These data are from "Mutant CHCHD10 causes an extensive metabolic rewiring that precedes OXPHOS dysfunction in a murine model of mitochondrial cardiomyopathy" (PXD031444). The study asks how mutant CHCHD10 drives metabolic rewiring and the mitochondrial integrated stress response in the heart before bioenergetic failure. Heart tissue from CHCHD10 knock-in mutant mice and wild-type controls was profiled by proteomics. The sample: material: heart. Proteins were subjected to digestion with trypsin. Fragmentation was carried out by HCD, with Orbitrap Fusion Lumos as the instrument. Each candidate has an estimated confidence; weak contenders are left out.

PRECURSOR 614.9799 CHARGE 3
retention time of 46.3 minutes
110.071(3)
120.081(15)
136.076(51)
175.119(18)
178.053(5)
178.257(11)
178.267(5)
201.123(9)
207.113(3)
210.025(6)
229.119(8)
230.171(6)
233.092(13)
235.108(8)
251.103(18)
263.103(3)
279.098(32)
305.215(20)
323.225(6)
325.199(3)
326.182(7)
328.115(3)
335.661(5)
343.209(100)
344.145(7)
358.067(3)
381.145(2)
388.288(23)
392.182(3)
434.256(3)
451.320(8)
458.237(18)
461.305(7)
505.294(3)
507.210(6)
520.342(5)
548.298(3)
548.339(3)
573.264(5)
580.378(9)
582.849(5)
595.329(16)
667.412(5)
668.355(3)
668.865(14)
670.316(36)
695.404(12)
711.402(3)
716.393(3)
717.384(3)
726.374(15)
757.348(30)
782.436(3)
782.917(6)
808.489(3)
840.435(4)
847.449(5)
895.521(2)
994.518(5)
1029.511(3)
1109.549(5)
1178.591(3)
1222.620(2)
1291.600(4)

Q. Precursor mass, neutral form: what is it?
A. (m/z − 1.00728) × 3 = 1841.918 Da.

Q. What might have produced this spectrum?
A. YDLDFK(+304.21)SPDDPAR (confidence 99%)

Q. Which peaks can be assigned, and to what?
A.
120.081  Imm-F
136.076  Imm-Y
175.119  y1
201.123  internal-DL-CO
229.119  internal-DL
235.108  internal-DF-CO
251.103  a2
263.103  internal-DF
279.098  b2
305.215  intact tag
325.199  y3-H2O
326.182  y3-NH3
328.115  internal-PDD
335.661  y6 2+
343.209  y3
344.145  internal-DLD
392.182  b3
458.237  y4
507.210  b4
520.342  internal-K(+304.21)S
573.264  y5
580.378  internal-FK(+304.21)
595.329  y8 2+
667.412  internal-FK(+304.21)S
668.865  y9 2+
670.316  y6
695.404  internal-DFK(+304.21)
726.374  y10 2+
757.348  y7
782.436  internal-DFK(+304.21)S
782.917  y11 2+
808.489  internal-LDFK(+304.21)
840.435  y12 2+

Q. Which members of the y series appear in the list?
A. y1, y3, y4, y5, y6, y7, y8, y9, y10, y11 and y12.

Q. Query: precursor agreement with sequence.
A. The computed m/z is 614.9780; the error is therefore +3.2 ppm.